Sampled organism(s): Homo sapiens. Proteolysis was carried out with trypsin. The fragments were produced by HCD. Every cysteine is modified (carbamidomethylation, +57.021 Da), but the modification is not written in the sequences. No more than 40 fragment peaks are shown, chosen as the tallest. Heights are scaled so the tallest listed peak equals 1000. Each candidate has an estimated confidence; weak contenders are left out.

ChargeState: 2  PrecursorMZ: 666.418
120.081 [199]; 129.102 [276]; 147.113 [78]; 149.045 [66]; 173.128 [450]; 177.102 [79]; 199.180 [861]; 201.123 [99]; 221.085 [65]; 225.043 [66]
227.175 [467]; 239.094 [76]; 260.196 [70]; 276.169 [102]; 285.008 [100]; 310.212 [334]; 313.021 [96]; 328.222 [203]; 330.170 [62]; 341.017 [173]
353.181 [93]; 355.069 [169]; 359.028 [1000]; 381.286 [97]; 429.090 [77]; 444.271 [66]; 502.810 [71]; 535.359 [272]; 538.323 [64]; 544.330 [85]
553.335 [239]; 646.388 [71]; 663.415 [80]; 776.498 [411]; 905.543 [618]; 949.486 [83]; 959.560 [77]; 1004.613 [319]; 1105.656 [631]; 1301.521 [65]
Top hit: LLTVELQFKLK (firm)
Modified residues: none
Chemical formula: C64H110N14O16
Bond coverage: 8 of 10
From protein: Mucolipin-3 (MCOLN3, Q8TDD5)
Protein positions: 213-223
Precursor neutral mass: 1330.821 Da
Order taken from the database: F8-K9
Fragment matches: y1+ = 147.113; y2+ = 260.196; y4+ = 535.359; y5+ = 663.415; y6+ = 776.498; y7+ = 905.543; y8+ = 1004.613; y8++ = 502.810; y9+ = 1105.656; y9++ = 553.335; b2+ = 227.175; b3+ = 328.222; y1-H2O+ = 129.102; y5-NH3+ = 646.388; y7-H2O++ = 444.271; y9-H2O++ = 544.330; b3-H2O+ = 310.212; b5-H2O+ = 538.323; a2+ = 199.180; int. TV-CO = 173.128; int. TV = 201.123; int. FK = 276.169; immonium F = 120.081